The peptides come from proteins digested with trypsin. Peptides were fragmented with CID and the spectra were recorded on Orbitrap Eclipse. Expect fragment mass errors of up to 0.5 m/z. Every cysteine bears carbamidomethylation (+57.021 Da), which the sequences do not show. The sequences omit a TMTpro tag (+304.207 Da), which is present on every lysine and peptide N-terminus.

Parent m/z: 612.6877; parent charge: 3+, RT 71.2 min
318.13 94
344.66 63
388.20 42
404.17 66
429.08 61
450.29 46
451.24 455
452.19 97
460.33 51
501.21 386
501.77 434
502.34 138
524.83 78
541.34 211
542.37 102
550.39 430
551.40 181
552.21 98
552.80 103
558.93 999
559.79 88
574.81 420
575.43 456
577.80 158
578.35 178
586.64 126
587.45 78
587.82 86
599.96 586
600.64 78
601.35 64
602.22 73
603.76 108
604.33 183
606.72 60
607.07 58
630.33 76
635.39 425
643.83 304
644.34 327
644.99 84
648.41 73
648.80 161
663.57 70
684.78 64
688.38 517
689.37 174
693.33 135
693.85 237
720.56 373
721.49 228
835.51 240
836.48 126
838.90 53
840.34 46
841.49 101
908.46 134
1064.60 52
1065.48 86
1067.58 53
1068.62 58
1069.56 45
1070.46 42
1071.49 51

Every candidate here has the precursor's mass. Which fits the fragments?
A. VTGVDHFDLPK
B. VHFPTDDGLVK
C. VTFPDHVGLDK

Answer: B

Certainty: 0.99
Identified fragments:
451.24,y1
550.39,y2
663.57,y3
720.56,y4
835.51,y5
574.81,y8^2
648.80,y9^2
404.17,b1
541.34,b2
688.38,b3
344.66,b3^2
501.77,b6^2
558.93,b7^2
643.83,b9^2
693.85,b10^2
578.35,b8-H2O^2
452.19,y1 isotope
542.37,b2 isotope
551.40,y2 isotope
689.37,b3 isotope
721.49,y4 isotope
836.48,y5 isotope